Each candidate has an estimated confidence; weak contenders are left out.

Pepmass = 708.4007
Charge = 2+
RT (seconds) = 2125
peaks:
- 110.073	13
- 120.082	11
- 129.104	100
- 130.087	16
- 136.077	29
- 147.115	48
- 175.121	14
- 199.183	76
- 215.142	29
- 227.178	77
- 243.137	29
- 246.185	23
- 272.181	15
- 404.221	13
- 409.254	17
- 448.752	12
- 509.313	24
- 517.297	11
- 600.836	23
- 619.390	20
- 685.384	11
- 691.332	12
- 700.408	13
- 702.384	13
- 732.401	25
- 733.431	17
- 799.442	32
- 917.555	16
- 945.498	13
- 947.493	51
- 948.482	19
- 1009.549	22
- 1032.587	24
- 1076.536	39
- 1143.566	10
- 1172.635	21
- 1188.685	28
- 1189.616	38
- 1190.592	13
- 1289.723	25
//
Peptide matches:
- LLLESQSQLDAAK (0.99)
Mods: none
Chemical formula: C61H106N16O22
Precursor mass error: +14.2 ppm
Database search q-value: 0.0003
Measured neutral mass: 1414.787 Da
Specificity: one end was not made by the enzyme
What each peak is: 147.115 y1; 404.221 y4; 517.297 y5; 732.401 y7; 947.493 y9; 1076.536 y10; 1189.616 y11; 227.178 b2; 129.104 y1-H2O; 130.087 y1-NH3; 199.183 a2

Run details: Sample from Homo sapiens. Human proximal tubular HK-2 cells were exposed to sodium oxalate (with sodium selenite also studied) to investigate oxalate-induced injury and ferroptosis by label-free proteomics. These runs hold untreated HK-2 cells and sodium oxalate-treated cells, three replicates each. Recorded for this sample: strain: HK-2; material: cells; treatment: sodium oxalate. Protein cleavage by trypsin. Recorded with HCD fragmentation (instrument: Q Exactive).